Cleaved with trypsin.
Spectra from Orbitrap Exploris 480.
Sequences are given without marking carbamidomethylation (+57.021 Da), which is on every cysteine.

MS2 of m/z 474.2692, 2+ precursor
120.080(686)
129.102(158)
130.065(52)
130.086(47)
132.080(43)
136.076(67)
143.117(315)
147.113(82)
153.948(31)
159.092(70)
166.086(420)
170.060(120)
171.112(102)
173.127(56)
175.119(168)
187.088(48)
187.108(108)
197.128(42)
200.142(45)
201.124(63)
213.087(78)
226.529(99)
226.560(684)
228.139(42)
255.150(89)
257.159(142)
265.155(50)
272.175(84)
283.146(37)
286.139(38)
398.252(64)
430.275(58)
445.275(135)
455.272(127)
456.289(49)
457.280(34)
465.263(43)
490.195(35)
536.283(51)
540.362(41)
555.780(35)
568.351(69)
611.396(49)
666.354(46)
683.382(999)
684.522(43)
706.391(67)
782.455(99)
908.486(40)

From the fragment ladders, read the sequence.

The precursor appears at m/z 474.2692 with charge 2+; its neutral mass is 946.524 Da.

The b-ion series, read from the N-terminus, with a start of 1.007 (one proton):
b ion 398.252: +397.245 = a gap, left open
b ion 455.272: +57.020 = G
b ion 568.351: +113.079 = L/I
b ion 683.382: +115.031 = D
b ion 782.455: +99.073 = V
What remains between the final b ion and the whole peptide (MH+, less water)? 147.07 = F

These steps get as far as (397.245 Da)GLDVF, leaving the gaps open. L stands for leucine or isoleucine, which have the same mass.

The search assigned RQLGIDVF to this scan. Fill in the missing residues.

RQL accounts for the 397.245 gap (calc. 397.244).
The peptide's calculated mass is 946.524 Da.

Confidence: probable, 95%
Annotated peaks: 120.080 [Imm-F]; 143.117 [int. LG-CO]; 166.086 [y1+]; 171.112 [int. LG]; 228.139 [b4++]; 265.155 [y2+]; 286.139 [int. GID]; 398.252 [b3+]; 455.272 [b4+]; 465.263 [parent-H2O++]; 540.362 [a5+]; 568.351 [b5+]; 666.354 [b6-NH3+]; 683.382 [b6+]; 782.455 [b7+]